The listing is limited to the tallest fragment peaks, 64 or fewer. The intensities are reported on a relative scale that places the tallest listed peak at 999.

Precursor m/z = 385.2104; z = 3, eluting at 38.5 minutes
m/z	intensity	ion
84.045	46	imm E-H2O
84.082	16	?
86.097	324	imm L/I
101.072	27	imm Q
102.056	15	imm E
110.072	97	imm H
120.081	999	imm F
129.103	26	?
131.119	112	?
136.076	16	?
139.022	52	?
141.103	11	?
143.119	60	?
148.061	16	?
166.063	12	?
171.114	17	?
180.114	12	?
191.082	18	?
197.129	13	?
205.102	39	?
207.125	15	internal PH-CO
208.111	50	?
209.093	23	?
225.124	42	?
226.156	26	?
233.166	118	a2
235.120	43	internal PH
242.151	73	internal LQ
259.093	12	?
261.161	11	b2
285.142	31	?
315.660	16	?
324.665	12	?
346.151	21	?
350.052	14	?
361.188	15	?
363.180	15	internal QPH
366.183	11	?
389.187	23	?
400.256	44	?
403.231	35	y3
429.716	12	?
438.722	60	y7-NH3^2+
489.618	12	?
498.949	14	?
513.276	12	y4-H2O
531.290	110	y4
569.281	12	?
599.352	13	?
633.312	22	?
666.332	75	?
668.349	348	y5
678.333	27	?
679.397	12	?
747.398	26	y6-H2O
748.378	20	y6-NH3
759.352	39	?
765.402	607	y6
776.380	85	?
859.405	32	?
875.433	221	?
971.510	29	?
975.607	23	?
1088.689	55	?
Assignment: FLQPHQREV (99%)
Calculated monoisotopic mass: 1152.6040 Da | Mass error: +4.7 ppm | Source protein: Protein SDA1 homolog (SDAD1, Q9NVU7) | Residues: 342-350 | Species: Homo sapiens | Observed mass: 1152.609 Da

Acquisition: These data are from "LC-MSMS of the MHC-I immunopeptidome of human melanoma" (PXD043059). organism=Homo sapiens. Experimental condition: extract: MHC class I immunoprecipitated peptides. Digestion enzyme: none used. Recorded on orbitrap.